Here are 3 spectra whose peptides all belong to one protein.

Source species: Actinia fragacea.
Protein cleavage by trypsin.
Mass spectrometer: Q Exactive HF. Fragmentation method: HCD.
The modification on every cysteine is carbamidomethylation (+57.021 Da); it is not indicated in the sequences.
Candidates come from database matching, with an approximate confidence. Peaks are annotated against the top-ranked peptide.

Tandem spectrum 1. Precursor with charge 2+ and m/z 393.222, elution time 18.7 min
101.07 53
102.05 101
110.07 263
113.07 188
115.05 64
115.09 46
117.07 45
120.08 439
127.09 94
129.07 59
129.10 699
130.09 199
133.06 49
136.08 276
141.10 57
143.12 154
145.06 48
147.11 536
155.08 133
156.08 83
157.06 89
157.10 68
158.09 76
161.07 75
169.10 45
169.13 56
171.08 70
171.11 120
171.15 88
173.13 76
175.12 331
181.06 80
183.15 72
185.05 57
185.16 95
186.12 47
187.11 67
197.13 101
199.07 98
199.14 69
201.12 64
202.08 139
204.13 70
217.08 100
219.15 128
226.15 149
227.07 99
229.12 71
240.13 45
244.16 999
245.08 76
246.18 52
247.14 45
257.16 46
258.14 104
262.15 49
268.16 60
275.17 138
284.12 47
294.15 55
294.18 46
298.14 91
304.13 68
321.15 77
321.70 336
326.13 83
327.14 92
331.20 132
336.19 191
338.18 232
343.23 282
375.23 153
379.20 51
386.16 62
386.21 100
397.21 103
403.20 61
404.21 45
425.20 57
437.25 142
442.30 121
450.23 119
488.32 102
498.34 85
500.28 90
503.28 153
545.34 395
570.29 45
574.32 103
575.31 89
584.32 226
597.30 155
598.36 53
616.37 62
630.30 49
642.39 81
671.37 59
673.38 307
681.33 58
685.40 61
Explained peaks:
102.05,a1
129.10,y1-H2O
130.09,y1-NH3
147.11,y1
217.08,a2
226.15,y2-H2O
227.07,b2-H2O
244.16,y2
245.08,b2
326.13,b3-H2O
343.23,y3
425.20,b4-H2O
442.30,y4
Call: EDVVVPK (prob. 0.99)

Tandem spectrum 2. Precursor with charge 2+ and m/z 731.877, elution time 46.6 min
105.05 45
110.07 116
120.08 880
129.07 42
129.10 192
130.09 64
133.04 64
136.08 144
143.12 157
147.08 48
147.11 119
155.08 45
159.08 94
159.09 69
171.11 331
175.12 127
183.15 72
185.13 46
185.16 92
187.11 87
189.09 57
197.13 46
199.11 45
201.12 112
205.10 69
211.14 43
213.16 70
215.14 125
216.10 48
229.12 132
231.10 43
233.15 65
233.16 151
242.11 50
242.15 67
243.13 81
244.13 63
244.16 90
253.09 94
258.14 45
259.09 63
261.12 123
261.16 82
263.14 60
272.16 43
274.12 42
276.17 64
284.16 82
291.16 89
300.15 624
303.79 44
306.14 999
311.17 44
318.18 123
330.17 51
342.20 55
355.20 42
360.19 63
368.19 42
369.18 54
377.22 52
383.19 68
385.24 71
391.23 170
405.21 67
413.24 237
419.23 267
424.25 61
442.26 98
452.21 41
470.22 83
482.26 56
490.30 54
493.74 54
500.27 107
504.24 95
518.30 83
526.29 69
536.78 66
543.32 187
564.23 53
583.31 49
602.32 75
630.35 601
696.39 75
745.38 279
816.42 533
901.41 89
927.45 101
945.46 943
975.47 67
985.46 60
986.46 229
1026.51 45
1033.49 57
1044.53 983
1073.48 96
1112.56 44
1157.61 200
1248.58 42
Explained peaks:
120.08,imm F
143.12,internal-GI-CO
155.08,internal-PG
159.08,b2
171.11,internal-GI
175.12,y1
185.16,internal-IV-CO
197.13,internal-IT-H2O
201.12,internal-VE-CO
205.10,internal-GF
213.16,internal-IV
215.14,internal-IT
229.12,internal-VE
233.16,internal-FI-CO
242.11,internal-SPG
261.16,internal-FI
272.16,internal-GIT
276.17,y2
300.15,internal-VEA
306.14,b3
318.18,internal-GFI
342.20,internal-IVE
355.20,internal-SPGI
391.23,a4
413.24,internal-IVEA
419.23,b4
490.30,a5
518.30,b5
526.29,y5-NH3
543.32,y5
630.35,y6
745.38,y7
816.42,y8
927.45,y9-H2O
945.46,y9
1026.51,y10-H2O
1044.53,y10
1157.61,y11
Call: TGFIVEADSPGITR (prob. 0.99)

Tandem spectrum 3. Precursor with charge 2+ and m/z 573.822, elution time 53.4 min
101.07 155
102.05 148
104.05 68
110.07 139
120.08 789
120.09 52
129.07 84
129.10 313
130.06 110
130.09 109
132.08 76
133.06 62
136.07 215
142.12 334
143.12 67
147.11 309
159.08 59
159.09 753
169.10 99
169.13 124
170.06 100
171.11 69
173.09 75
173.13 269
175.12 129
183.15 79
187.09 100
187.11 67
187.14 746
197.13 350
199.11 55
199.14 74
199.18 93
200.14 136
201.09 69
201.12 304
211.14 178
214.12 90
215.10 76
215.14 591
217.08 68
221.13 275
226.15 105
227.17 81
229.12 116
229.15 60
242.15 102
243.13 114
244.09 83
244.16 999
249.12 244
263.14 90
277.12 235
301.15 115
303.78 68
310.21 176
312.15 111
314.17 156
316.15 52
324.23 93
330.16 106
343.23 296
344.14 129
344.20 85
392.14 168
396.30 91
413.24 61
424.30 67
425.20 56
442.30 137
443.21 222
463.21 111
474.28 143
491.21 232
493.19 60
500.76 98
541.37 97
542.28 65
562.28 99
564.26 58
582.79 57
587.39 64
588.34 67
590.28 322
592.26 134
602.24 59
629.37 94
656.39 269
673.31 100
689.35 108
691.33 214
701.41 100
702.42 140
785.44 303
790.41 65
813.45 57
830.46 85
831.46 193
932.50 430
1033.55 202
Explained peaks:
102.05,imm E
120.08,imm F
129.10,y1-H2O
130.09,y1-NH3
147.11,y1
187.14,a2
197.13,b2-H2O
215.14,b2
226.15,y2-H2O
244.16,y2
314.17,internal-DVV
343.23,y3
344.14,internal-EDV
344.20,b3-H2O
392.14,internal-FED
413.24,internal-DVVV
442.30,y4
443.21,internal-EDVV
491.21,internal-FEDV
493.19,internal-TFED
541.37,y5
656.39,y6
785.44,y7
932.50,y8
1033.55,y9
Call: ITFEDVVVPK (prob. 0.99)

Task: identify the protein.
Medium-chain specific acyl-CoA dehydrogenase, mitochondrial (LOC116293802, A0A6P8HX40, Actinia tenebrosa).

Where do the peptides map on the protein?
TGFIVEADSPGITR (229-242), ITFEDVVVPK (259-268), EDVVVPK (262-268).

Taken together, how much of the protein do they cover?
24 out of 433 residues (6%).